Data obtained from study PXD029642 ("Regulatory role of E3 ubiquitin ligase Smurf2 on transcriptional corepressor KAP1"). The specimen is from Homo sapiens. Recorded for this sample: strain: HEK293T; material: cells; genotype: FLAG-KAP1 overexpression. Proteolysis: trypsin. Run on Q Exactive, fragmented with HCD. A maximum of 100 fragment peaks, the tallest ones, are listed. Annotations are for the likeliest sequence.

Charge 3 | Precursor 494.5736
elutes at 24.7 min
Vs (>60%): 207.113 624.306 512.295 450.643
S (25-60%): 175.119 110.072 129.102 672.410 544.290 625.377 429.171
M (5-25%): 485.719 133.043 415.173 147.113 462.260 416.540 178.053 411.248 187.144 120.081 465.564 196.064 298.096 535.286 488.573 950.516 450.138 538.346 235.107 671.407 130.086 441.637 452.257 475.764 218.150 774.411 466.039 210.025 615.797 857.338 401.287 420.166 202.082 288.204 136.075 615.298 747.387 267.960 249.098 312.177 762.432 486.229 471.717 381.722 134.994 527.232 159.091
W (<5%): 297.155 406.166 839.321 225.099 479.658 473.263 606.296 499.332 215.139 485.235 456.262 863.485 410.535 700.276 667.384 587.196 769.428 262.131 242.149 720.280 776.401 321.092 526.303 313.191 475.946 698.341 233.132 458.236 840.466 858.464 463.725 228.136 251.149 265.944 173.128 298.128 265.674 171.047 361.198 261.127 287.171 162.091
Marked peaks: 175.119 y1, 312.177 y2, 411.248 y3, 512.295 y4, 625.377 y5, 313.191 y5²⁺, 762.432 y6, 381.722 y6²⁺, 863.485 y7, 950.516 y8, 475.764 y8²⁺, 544.290 y9²⁺, 624.306 y10²⁺, 416.540 y10³⁺, 465.564 y11³⁺, 235.107 b2, 720.280 b6, 857.338 b7, 429.171 b7²⁺, 485.719 b8²⁺, 535.286 y9-H2O²⁺, 615.298 y10-H2O²⁺, 615.797 y10-NH3²⁺, 839.321 b7-H2O, 420.166 b7-H2O²⁺, 527.232 b9-H2O²⁺, 207.113 a2, 488.573 p-H2O³⁺, 187.144 internal LT-CO, 215.139 internal LT, 225.099 internal HS, 251.149 internal HL, 298.096 internal C[+57.0215]H, 110.072 imm(H), 120.081 imm(F), 133.043 imm(C(cam))
Proposed peptides:
1. SFC[+57.0215]HSTHLTVHR - 0.99
Matched intensity: 56%
Bonds covered: 11 of 11
Source protein: Zinc finger protein 8 (ZNF8, P17098)
Protein positions: 321-332
Taxon: Homo sapiens
Neutral mass: 1480.699 Da
Stretches of unproven order: none